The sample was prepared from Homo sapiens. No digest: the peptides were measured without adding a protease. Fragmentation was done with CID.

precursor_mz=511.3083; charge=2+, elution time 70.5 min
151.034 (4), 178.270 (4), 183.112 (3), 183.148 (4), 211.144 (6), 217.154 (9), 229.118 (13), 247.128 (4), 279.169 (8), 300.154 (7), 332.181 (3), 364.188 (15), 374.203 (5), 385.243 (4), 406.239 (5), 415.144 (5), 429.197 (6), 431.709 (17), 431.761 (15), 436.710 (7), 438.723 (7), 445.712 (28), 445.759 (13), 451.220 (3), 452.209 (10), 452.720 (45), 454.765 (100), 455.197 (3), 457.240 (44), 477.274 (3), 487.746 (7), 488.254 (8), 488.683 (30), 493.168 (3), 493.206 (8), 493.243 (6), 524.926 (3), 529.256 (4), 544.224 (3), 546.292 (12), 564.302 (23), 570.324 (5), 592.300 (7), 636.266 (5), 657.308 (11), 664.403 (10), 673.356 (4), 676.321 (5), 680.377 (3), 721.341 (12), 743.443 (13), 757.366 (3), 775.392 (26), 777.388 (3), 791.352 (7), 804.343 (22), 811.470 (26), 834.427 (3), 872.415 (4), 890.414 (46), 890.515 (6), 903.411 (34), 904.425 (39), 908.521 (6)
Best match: LPFSKGIFL, 98%
Precursor error: +1.2 ppm
Cleavages seen: 5 of 8
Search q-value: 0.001
Source protein: Dedicator of cytokinesis protein 4 (DOCK4, Q8N1I0)
Species: Homo sapiens
Assignments: 183.148: a2, 211.144: b2, 279.169: y2, 406.239: y7++, 445.759: b8++, 454.765: y8++, 664.403: y6, 743.443: b7, 811.470: y7, 890.515: b8, 908.521: y8
Probably mixed in: DAIEDLM(+15.99)VV, 2+, precursor 510.75. Ions: 217.154: y2, 300.154: b3, 364.188: y3, 429.197: b4, 477.274: y4, 544.224: b5, 592.300: y5, 657.308: b6, 721.341: y6, 804.343: b7, 834.427: y7, 903.411: b8